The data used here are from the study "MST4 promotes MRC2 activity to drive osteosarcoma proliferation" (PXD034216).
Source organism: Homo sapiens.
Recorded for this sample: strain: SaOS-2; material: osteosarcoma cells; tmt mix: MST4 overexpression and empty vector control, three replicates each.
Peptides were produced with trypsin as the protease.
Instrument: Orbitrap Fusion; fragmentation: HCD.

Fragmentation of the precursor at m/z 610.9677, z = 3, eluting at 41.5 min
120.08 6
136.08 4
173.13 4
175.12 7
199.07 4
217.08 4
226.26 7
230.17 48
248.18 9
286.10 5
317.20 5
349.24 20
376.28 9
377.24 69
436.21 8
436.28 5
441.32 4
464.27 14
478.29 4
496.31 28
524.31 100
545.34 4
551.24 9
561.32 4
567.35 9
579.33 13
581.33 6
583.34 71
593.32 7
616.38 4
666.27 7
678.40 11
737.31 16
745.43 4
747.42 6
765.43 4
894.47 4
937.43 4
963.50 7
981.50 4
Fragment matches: y1+ +R (175.12) | y4+ +SSS (436.21) | y5+ +D (551.24) | y6+ +D (666.27) | y7+ +A (737.31) | y9+ +SL (937.43) | b1+ +[TMT6plex]-F (377.24) | b2+ +T (478.29) | b3+ +T (579.33) | b4+ +V (678.40) | b5+ +S (765.43) | b6+ +E (894.47) | b7+ +S (981.50) | b3-H2O+ (561.32) | b5-H2O+ (747.42) | b7-H2O+ (963.50) | a1+ (349.24) | immonium F (120.08) | cleaved tag (230.17)
Sequence: [TMT6plex]-FTTVSESLADDSSSR
Reliability: 99%
Formula: C73[13C]4H124N19[15N]O31
Monoisotopic mass: 1829.8846 Da
Error: -1.8 ppm
Matched intensity: 45%
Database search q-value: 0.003
Protein: Lysine-specific demethylase 3B (KDM3B, Q7LBC6)
Protein positions: 540-554
Species: Homo sapiens
Neutral mass: 1829.881 Da